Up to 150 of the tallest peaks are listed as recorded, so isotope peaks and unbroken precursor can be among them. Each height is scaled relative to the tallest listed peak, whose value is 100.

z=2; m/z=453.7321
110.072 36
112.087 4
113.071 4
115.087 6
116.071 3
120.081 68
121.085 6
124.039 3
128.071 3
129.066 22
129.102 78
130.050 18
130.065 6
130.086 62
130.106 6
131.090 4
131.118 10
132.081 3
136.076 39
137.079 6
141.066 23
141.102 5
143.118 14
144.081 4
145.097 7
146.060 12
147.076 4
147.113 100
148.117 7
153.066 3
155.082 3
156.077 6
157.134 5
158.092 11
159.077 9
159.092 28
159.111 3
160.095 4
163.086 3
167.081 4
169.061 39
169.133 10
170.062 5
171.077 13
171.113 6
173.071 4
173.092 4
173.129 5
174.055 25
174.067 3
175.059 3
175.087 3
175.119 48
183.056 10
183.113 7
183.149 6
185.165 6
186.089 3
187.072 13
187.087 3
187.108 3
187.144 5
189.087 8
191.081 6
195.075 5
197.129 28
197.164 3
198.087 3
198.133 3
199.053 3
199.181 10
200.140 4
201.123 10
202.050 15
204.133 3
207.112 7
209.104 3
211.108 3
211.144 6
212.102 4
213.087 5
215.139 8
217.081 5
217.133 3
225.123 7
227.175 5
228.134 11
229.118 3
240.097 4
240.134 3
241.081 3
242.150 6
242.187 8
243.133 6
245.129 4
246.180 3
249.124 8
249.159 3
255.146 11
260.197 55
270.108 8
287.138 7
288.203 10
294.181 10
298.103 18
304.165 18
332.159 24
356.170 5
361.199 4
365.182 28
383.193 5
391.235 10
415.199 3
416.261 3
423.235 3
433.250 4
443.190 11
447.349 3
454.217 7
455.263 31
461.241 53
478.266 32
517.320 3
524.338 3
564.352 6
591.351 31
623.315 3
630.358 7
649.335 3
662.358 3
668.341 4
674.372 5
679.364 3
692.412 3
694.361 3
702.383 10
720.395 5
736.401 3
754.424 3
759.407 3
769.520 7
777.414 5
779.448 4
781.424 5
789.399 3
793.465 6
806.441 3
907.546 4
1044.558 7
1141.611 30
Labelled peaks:
147.11 → y1+
260.20 → y2+
478.27 → y3+
591.35 → y4+
720.40 → y5+
777.41 → y6+
187.07 → b2+
129.10 → y1-H2O+
130.09 → y1-NH3+
242.19 → y2-H2O+
461.24 → y3-NH3+
702.38 → y5-H2O+
759.41 → y6-H2O+
169.06 → b2-H2O+
298.10 → b3-H2O+
159.08 → a2+
159.09 → immonium W
131.09 → y1-NH3+ isotope
148.12 → y1+ isotope
160.10 → immonium W isotope
170.06 → b2-H2O+ isotope
Shortlist:
  EGELW(diox)IK [90%]
Precursor mass error: +0.2 ppm
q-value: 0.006
Neutral mass: 905.450 Da

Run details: Species listed for the study: Spodoptera frugiperda and Trichoplusia ni. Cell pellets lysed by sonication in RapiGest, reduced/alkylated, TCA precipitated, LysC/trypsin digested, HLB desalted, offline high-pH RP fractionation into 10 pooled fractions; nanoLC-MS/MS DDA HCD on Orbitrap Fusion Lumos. Sample conditions: strain: Sf21; material: cells; extract: tryptic peptides, high pH reversed-phase prefractionated; method: MaxQuant Andromeda peak list, HCD FTMS. The digesting enzyme was trypsin. The peak lists were processed by MaxQuant, which moves fragments of known charge to their 1+ m/z.